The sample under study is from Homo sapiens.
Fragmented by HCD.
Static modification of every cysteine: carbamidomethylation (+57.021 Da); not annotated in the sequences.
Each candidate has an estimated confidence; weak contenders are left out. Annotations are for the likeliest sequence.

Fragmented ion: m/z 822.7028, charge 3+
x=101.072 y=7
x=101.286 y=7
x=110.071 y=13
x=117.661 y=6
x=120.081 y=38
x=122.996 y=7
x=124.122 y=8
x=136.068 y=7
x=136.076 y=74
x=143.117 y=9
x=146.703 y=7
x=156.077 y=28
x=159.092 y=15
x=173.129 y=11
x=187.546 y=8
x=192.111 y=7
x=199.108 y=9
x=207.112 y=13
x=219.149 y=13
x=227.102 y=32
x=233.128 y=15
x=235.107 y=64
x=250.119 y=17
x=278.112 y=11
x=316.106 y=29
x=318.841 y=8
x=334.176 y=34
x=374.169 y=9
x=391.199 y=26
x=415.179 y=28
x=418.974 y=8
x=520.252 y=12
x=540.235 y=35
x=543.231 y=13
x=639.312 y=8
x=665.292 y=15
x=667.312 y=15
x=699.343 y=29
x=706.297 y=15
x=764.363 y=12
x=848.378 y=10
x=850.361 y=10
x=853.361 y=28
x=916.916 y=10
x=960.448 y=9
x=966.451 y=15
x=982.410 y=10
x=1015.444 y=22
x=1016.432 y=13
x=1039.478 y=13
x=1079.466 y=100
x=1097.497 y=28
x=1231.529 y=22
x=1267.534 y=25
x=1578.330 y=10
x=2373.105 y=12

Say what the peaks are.
101.072 -> imm Q; 110.071 -> imm H; 120.081 -> imm F; 136.076 -> imm Y; 156.077 -> y1; 159.092 -> imm W; 199.108 -> internal TP; 207.112 -> a2; 227.102 -> internal PE; 235.107 -> b2; 316.106 -> y2; 334.176 -> b3; 374.169 -> internal PEF; 391.199 -> internal YQV; 415.179 -> y3; 520.252 -> b4; 540.235 -> y8^2; 543.231 -> y4; 665.292 -> internal PEFYQ; 667.312 -> b5; 706.297 -> y5; 764.363 -> internal PEFYQV; 853.361 -> y6; 982.410 -> y7; 1015.444 -> b9; 1079.466 -> y8; 1267.534 -> y10

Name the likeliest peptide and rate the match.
{"YAVWFGGSM[Oxidation]LASTPEFYQVCH": 0.99}

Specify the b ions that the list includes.
b2, b3, b4, b5 and b9.

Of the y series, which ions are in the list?
y1, y2, y3, y4, y5, y6, y7, y8 and y10.